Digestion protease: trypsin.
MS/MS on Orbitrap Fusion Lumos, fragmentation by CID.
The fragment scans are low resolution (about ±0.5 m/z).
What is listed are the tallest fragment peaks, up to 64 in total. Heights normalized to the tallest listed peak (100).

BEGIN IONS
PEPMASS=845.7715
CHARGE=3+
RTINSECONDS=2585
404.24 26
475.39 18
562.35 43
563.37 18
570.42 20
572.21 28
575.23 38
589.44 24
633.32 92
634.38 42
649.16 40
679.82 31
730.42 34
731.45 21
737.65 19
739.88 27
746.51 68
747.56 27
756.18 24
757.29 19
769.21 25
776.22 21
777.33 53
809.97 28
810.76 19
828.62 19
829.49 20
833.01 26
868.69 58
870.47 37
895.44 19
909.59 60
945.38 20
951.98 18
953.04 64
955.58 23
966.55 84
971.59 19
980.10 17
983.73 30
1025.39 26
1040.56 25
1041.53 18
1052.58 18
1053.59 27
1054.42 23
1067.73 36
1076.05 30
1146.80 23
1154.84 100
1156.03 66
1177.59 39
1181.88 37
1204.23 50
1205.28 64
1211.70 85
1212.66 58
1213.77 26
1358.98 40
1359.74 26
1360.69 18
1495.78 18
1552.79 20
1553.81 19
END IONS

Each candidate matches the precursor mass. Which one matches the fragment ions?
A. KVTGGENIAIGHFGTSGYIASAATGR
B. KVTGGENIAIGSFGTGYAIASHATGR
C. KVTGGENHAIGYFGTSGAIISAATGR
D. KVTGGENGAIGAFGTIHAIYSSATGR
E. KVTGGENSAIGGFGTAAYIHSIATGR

A (KVTGGENIAIGHFGTSGYIASAATGR). How many b and y ions match? 26 for A, 12 for B, 7 for C, 7 for D and 5 for E.

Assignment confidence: 99%
Peak identities: 404.24 = y4; 475.39 = y5; 562.35 = y6; 563.37 = y6 13C; 572.21 = b6; 589.44 = b12++; 633.32 = y7; 634.38 = y7 13C; 679.82 = y14++; 746.51 = y8; 747.56 = y8 13C; 777.33 = y16++; 870.47 = b9; 895.44 = b18++; 909.59 = y9; 951.98 = b19++; 955.58 = a10; 966.55 = y10; 983.73 = b10; 1040.56 = b11; 1041.53 = b11 13C; 1053.59 = y11; 1154.84 = y24++ or y12; 1177.59 = b12; 1204.23 = y25++; 1211.70 = y13; 1212.66 = y13 13C; 1358.98 = y14; 1495.78 = y15; 1552.79 = y16; 1553.81 = y16 13C